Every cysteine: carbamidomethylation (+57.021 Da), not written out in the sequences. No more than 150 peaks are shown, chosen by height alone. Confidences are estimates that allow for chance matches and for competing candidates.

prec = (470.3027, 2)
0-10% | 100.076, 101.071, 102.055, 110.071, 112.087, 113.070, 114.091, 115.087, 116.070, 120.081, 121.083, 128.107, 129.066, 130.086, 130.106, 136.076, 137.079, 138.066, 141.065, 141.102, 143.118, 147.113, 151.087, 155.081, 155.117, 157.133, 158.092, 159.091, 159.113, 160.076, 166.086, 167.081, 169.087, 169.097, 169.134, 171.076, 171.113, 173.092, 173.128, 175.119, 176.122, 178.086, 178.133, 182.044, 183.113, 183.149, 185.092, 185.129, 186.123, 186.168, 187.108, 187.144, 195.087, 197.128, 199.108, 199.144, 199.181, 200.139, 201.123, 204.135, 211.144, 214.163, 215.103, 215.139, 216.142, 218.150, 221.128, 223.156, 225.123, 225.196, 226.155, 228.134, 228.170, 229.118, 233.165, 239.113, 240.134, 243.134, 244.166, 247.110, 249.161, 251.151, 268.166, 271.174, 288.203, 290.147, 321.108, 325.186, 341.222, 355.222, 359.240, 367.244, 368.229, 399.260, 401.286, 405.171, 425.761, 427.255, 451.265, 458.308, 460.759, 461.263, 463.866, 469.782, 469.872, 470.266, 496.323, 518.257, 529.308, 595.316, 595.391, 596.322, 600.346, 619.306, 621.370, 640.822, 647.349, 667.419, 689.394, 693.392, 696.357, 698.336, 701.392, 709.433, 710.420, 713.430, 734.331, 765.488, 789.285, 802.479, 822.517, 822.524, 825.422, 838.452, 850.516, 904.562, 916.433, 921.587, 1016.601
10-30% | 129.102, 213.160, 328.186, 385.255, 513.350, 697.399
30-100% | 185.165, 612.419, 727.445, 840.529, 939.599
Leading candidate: VLDVKPLR [0.99]
PTMs: none
Matched intensity: 78%
Bond coverage: 7 of 7
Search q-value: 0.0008
Residues the ladder does not order: none
What each peak is:
727.445  y6
939.599  p
840.529  y7
185.165  a2
612.419  y5
385.255  y3
513.350  y4
328.186  b3
213.160  b2
175.119  y1
399.260  a4
710.420  y6-NH3
187.108  DV-CO internal
228.170  VK internal
186.168  a2 isotope
229.118  LD internal
201.123  LD-CO internal
427.255  b4
368.229  y3-NH3
288.203  y2
822.517  y7-H2O
112.087  imm. R-NH3
211.144  PL internal
709.433  y6-H2O
214.163  b2 isotope
183.149  PL-CO internal
215.103  DV internal
271.174  y2-NH3
158.092  y1-NH3
176.122  y1 isotope
765.488  b7
355.222  y6-H2O 2+
496.323  y4-NH3
595.391  y5-NH3
367.244  y3-H2O
226.155  KP internal

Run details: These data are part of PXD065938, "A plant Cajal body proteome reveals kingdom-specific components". Material from Nicotiana benthamiana was analysed. Sample details: material: leaf nuclear fractions and isolated Cajal bodies; extract: fluorescence-activated sorted nuclei and particles, crosslink reversed; method: label-free, Orbitrap Exploris 480, top20 HCD; pooled peak list. Digestion was done with trypsin. Fragment peaks have been charge-reduced to 1+ wherever their charge could be determined.